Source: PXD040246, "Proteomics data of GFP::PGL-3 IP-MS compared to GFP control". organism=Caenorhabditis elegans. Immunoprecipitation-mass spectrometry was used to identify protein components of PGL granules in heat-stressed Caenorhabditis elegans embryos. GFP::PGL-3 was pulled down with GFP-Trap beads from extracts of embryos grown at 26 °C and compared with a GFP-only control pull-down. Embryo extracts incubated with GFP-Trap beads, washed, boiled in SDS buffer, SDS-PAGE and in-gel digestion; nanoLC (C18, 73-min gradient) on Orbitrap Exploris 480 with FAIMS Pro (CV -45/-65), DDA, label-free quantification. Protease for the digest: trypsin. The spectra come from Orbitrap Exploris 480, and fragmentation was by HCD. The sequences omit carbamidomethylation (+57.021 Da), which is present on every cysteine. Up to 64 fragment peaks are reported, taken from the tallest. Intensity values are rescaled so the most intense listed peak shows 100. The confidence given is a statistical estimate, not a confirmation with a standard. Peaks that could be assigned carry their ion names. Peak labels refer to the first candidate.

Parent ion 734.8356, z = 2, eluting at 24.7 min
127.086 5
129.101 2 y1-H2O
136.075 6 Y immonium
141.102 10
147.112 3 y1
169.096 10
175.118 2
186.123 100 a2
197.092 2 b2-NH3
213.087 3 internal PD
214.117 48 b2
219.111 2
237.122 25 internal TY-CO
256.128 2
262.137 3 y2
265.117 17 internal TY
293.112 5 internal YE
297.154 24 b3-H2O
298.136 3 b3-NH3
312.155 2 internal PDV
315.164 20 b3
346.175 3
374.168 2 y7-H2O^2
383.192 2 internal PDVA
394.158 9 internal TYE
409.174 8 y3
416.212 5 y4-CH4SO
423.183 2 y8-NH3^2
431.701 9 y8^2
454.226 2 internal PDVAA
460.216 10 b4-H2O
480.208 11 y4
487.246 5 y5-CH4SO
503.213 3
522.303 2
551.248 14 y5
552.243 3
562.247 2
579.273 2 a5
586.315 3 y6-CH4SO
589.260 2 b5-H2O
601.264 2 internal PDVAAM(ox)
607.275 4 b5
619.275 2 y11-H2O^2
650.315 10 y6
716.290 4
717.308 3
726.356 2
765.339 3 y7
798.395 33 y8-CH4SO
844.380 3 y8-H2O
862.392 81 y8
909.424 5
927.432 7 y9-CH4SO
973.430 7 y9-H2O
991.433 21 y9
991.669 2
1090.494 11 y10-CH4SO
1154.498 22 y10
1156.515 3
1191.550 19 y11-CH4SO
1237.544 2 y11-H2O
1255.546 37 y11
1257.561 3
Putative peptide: NVTYEPDVAAM(ox)DK, 0.99
PTMs: oxidation on M11
Chemical formula: C62H97N15O24S
Mass error: +1.0 ppm
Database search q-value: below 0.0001
Protein match: Protein sepa-1 (sepa-1, G5EC37)
Protein's organism: Caenorhabditis elegans
Precursor neutral mass: 1467.657 Da